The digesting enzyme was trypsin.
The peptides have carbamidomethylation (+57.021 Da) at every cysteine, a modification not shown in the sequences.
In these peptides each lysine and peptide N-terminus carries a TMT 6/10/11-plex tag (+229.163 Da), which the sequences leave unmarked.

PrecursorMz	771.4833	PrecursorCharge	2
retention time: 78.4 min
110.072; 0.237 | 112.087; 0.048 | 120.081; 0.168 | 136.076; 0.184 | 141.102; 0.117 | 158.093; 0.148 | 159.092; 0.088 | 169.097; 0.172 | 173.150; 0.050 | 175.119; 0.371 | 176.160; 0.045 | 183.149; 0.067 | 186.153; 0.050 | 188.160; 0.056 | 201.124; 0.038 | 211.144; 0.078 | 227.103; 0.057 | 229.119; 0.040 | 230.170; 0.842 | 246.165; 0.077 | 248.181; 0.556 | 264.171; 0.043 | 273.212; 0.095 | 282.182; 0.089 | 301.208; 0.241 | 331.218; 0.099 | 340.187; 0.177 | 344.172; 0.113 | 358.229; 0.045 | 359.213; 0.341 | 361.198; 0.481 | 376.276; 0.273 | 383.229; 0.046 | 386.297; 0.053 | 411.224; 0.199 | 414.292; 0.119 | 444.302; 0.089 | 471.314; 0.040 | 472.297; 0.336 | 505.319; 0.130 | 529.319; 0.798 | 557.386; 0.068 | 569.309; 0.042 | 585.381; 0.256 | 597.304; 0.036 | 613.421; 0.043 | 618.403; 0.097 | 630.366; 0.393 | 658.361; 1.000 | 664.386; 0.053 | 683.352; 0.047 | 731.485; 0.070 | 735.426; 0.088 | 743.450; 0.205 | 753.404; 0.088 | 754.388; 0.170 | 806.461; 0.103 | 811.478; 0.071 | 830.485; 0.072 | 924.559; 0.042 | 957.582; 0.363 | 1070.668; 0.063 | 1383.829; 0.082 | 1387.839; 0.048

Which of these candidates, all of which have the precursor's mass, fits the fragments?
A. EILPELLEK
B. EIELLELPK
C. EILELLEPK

Answer: A (EILPELLEK).

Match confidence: secure, 99%
Annotated peaks: 230.170 (cleaved tag); 331.218 (a1); 340.187 (int(LPE)); 359.213 (b1); 376.276 (y1); 444.302 (a2); 472.297 (b2); 505.319 (y2); 557.386 (a3); 585.381 (b3); 618.403 (y3); 731.485 (y4); 811.478 (b5); 924.559 (b6); 957.582 (y6); 1070.668 (y7)